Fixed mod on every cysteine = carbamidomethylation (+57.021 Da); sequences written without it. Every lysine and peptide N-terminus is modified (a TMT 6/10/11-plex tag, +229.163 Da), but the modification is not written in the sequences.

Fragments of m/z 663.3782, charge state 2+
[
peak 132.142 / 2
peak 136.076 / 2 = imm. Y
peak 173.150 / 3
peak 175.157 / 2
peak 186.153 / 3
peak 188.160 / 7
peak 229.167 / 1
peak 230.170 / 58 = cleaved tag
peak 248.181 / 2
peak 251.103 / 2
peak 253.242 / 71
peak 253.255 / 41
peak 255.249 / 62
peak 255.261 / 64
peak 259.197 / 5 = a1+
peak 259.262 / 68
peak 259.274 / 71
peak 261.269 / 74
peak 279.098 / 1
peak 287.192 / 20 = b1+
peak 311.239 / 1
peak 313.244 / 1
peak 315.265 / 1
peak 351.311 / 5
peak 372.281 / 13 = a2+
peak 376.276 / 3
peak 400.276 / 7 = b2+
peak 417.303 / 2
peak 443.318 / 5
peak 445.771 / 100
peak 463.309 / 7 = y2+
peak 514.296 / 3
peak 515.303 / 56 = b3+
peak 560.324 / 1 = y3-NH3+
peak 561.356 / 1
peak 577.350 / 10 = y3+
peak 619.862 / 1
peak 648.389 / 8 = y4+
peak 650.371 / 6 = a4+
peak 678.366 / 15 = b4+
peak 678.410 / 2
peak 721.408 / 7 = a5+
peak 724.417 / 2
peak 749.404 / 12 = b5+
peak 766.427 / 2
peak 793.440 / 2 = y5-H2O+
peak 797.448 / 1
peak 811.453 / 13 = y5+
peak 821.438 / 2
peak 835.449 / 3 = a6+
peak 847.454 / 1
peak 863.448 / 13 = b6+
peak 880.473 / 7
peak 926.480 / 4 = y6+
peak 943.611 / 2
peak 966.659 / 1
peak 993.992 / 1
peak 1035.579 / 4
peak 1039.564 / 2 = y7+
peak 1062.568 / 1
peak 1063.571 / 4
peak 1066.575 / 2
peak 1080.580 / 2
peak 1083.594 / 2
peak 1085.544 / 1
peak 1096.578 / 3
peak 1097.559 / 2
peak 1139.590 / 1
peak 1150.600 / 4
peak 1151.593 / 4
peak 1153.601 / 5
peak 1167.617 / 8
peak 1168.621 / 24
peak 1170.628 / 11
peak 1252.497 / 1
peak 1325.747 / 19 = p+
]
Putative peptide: GIDYANKS, 99%
Chemical formula: C53[13C]8H98N12[15N]2O18
Monoisotopic mass: 1324.7393 Da
Error: +1.9 ppm
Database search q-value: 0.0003
Residues whose order the peaks leave open: K7-S8

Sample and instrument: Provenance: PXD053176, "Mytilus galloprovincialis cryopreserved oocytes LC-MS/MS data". Sample from Mytilus galloprovincialis. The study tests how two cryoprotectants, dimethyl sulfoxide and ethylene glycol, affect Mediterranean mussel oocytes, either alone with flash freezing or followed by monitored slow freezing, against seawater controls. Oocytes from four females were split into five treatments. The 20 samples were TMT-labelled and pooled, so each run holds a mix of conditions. Recorded for this sample: material: oocytes; multiplexed conditions: seawater control, DMSO 1.5 M, ethylene glycol 1.5 M, each cryoprotectant with flash freezing or monitored slow freezing; fraction: 4. Digestion: trypsin. Mass spectrometer: LTQ Orbitrap Elite.